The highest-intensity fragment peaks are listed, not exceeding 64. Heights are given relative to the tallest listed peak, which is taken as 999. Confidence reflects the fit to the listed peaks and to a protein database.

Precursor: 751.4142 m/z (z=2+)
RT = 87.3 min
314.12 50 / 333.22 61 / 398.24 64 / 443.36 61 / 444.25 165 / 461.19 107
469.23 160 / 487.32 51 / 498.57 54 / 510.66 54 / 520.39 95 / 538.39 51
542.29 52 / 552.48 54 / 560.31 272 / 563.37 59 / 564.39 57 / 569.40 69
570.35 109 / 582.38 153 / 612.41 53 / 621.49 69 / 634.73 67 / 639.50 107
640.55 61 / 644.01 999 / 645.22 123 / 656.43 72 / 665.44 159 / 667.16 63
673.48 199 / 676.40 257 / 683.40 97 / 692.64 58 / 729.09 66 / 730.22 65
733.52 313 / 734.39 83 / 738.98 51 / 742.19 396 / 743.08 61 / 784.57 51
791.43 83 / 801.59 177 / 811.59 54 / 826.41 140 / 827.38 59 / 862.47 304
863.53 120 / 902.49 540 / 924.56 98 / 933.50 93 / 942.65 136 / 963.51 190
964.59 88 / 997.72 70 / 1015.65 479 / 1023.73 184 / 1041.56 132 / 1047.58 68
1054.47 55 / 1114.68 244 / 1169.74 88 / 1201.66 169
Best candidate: TAGASVLTQLVQE[Carbamidomethyl]K
Estimated confidence: 70%
Assignments: y2 at 333.22 | y3-NH3 at 444.25 | y3 at 461.19 | b6-H2O at 469.23 | b6 at 487.32 | y4-H2O at 542.29 | y4 at 560.31 | b7-H2O at 582.38 | y12^2+ at 665.44 | y5 at 673.48 | b8-H2O at 683.40 | prec-H2O^2+ at 742.19 | y6-NH3 at 784.57 | y6 at 801.59 | b9-H2O at 811.59 | y7 at 902.49 | b10-H2O at 924.56 | b10 at 942.65 | y8-H2O at 997.72 | y8 at 1015.65 | b11-H2O at 1023.73 | b11 at 1041.56 | y9 at 1114.68 | b12 at 1169.74 | y10 at 1201.66

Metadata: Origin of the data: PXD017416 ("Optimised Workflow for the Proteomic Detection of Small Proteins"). organism=Bacillus subtilis subsp. subtilis str. 168. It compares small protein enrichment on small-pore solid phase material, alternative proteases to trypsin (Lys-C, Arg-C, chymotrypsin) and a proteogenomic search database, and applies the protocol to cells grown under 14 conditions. The sample: strain: 168 trp+; material: cells; extract: trypsin digest; method: LTQ Orbitrap Elite, CID. For digestion, trypsin was used. Frag. method: CID. MS2 resolution: low (0.5 m/z tolerance).